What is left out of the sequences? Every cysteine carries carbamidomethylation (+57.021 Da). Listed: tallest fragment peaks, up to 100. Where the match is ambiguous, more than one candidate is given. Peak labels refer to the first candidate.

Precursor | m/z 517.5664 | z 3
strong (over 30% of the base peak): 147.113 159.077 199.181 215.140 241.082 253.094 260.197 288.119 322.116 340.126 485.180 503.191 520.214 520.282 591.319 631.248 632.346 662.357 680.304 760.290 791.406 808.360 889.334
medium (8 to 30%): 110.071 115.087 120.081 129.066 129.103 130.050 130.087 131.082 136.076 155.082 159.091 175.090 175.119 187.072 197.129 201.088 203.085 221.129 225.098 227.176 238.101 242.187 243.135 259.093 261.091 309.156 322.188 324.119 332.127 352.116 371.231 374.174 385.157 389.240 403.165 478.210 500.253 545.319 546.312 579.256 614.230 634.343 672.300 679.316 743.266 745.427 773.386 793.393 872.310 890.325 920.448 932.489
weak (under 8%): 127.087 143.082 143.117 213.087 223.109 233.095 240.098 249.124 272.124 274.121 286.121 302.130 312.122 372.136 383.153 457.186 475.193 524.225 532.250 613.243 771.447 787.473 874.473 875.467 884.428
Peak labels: y1 at 147.11 | y2 at 260.20 | y3 at 389.24 | y4 at 520.28 | y5 at 591.32 | y6 at 662.36 | y7 at 791.41 | y8 at 920.45 | b2 at 253.09 | b3 at 340.13 | b4 at 503.19 | b5 at 631.25 | b6 at 760.29 | b7 at 889.33 | y1-H2O at 129.10 | y1-NH3 at 130.09 | y2-H2O at 242.19 | y3-H2O at 371.23 | y7-H2O at 773.39 | b3-H2O at 322.12 | b4-H2O at 485.18 | b5-H2O at 613.24 | b6-NH3 at 743.27 | b6-NH3²⁺ at 372.14 | b7-NH3 at 872.31 | a2 at 225.10 | a4 at 475.19 | internal AA-CO at 115.09 | internal AA at 143.08 | internal AM-CO at 175.09 | internal EA at 201.09 | internal AM at 203.09 | internal EL-CO at 215.14 | internal ME-CO at 233.10 | internal EE-H2O at 241.08 | internal EL at 243.14 | internal EE at 259.09 | internal ME at 261.09 | internal EAA at 272.12 | internal AAM at 274.12 | internal AME at 332.13 | internal MEL at 374.17 | internal EAAM at 403.17 | imm(H) at 110.07 | imm(Y) at 136.08
Rank 1: DHSYQEEAAMELK (0.99)
Modified residues: none; Chemical formula: C65H99N17O25S; Theoretical neutral mass: 1549.6719 Da; Precursor error: +3.5 ppm; Explained intensity: 63%; Bond coverage: 11 of 12; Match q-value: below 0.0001; From protein: Myelin-oligodendrocyte glycoprotein (Mog, Q61885); Residues: 130-142; Species: Mus musculus; Precursor neutral mass: 1549.677 Da

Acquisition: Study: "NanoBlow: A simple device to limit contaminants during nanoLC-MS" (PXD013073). Species: Mus musculus. Conditions of this sample: material: brain tryptic digest; dose: 100 ng peptide injected. Digest: trypsin. How were the spectra acquired? On Q Exactive, using HCD.